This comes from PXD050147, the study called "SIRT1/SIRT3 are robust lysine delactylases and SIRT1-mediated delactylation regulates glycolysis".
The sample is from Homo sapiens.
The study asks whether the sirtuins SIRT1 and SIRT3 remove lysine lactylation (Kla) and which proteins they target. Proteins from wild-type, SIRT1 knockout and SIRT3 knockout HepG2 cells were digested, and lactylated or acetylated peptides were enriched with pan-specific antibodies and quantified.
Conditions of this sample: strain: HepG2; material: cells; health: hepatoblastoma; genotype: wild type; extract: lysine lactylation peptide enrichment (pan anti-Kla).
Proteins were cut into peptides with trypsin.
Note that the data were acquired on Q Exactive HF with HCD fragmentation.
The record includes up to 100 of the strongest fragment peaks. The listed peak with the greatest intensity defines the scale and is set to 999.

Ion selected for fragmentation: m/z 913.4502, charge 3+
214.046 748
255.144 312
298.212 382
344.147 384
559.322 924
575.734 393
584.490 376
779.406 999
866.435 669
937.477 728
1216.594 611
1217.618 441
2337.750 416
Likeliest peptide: VDLFEASHLGFPTSASAAASGYPSK(lac)R
Conf.: 40%
Fragment annotation: y4 (559.322), y6 (779.406), y7 (866.435), y8 (937.477), b11 (1216.594)